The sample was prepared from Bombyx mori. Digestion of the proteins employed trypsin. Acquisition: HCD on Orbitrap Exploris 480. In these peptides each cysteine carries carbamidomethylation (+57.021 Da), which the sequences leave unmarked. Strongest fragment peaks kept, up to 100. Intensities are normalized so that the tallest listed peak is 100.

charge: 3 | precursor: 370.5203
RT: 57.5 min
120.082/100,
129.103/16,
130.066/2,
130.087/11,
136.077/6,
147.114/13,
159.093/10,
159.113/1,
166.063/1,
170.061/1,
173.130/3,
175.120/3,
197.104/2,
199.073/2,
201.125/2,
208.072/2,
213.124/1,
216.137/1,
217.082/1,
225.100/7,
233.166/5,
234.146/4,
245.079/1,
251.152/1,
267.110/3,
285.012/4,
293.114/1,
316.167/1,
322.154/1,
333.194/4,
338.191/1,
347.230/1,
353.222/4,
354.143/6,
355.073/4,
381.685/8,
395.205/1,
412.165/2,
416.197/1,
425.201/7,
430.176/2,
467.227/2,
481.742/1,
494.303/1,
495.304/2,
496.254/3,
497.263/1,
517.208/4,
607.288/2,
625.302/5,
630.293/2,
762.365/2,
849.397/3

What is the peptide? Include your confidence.
FLSHEYWK
Confidence: 0.99

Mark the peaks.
{"120.082": "imm(F)", "129.103": "y1-H2O", "130.087": "y1-NH3", "136.077": "imm(Y)", "147.114": "y1", "159.093": "imm(W)", "173.130": "int LS-CO", "197.104": "int SH-CO", "201.125": "int LS", "225.100": "int SH", "233.166": "a2", "267.110": "int HE", "293.114": "int EY", "316.167": "y2-NH3", "333.194": "y2", "354.143": "int SHE", "381.685": "y5(2+)", "412.165": "int HEY-H2O", "416.197": "y6-H2O(2+)", "425.201": "y6(2+)", "430.176": "int HEY", "467.227": "int LSHE", "481.742": "y7(2+)", "496.254": "y3", "517.208": "int SHEY", "607.288": "y4-H2O", "625.302": "y4", "762.365": "y5", "849.397": "y6"}